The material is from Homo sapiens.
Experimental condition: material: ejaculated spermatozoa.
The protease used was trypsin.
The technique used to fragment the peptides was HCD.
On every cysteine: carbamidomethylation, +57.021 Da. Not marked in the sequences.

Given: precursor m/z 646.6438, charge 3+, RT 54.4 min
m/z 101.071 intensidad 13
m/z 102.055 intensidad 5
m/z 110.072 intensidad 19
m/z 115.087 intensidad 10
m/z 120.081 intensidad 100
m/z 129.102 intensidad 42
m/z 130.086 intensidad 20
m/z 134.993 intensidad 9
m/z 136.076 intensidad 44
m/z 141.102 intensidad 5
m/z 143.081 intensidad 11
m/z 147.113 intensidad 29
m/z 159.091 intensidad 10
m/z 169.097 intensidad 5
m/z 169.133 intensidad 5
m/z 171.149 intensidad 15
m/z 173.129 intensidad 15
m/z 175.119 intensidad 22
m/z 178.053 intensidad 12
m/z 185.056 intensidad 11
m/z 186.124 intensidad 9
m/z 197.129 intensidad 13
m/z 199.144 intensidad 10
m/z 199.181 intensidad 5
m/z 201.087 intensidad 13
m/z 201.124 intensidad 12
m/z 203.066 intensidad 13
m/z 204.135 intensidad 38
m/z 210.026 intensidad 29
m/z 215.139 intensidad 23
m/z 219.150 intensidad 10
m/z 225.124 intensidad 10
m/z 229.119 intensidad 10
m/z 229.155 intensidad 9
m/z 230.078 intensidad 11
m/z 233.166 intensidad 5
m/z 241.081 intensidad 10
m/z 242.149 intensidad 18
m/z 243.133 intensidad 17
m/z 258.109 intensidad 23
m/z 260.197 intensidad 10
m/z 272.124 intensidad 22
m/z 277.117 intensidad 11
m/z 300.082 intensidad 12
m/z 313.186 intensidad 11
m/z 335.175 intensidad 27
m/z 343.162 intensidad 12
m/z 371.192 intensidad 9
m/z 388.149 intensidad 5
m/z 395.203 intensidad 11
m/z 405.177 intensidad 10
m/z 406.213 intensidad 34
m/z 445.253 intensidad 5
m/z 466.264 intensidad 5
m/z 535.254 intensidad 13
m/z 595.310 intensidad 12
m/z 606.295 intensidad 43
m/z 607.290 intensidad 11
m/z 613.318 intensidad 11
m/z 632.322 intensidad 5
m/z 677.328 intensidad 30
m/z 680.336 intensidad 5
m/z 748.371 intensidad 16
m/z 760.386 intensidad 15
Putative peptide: ELLQEFIDSDAAAEAMGK
Probability: 99%
Runners-up: none
Chemical formula: C83H132N20O31S
Error: +0.4 ppm
Intensity explained: 67%
Bond coverage: 11 of 17
Measured neutral mass: 1936.910 Da
Residues whose order the peaks leave open: E1-L2, L3-E5, I7-D10
Annotated peaks: immonium Q = 101.07, a1 = 102.06, AA-CO internal = 115.09, immonium F = 120.08, y1-H2O = 129.10, y1-NH3 = 130.09, AA internal = 143.08, y1 = 147.11, DS-H2O internal = 185.06, y2-H2O = 186.12, AE internal = 201.09, ID-CO internal = 201.12, DS internal = 203.07, y2 = 204.14, a2 = 215.14, b2-H2O = 225.12, ID internal = 229.12, LQ internal = 242.15, b2 = 243.13, QE internal = 258.11, AAE internal = 272.12, EF internal = 277.12, y3 = 335.18, AAAE internal = 343.16, LQE internal = 371.19, QEF internal = 405.18, y4 = 406.21, b4-H2O = 466.26, y5 = 535.25, b5-H2O = 595.31, y6 = 606.30, b5 = 613.32, y7 = 677.33, y8 = 748.37, b6 = 760.39